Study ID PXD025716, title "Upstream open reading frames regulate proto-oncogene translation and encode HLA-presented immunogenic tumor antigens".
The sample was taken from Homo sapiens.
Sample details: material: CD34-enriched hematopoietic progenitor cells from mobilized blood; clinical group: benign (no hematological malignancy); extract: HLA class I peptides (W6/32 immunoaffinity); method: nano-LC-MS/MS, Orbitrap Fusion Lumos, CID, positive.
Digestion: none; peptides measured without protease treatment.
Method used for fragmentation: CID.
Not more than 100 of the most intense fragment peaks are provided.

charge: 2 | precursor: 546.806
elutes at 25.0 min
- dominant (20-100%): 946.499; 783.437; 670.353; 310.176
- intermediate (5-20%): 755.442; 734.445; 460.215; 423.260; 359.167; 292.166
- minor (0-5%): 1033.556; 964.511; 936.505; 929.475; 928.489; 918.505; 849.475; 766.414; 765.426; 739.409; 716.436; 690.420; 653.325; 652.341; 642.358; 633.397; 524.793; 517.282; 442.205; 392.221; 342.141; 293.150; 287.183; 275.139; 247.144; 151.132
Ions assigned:
292.166  y2-H2O+
293.150  y2-NH3+
310.176  y2+
342.141  b3-NH3+
359.167  b3+
392.221  b7++
423.260  y3+
442.205  b4-H2O+
460.215  b4+
633.397  y5+
642.358  a6+
652.341  b6-H2O+
653.325  b6-NH3+
670.353  b6+
716.436  y6-H2O+
734.445  y6+
755.442  a7+
765.426  b7-H2O+
766.414  b7-NH3+
783.437  b7+
849.475  y7+
918.505  a8+
928.489  b8-H2O+
929.475  b8-NH3+
936.505  y8+
946.499  b8+
Peptide: RSDTPLIYK (prob. 99%)
Formula: C49H81N13O15; Cleavages seen: 7 of 8; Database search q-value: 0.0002; Organism: Homo sapiens; Neutral mass: 1091.597 Da; Order taken from the database: P5-L6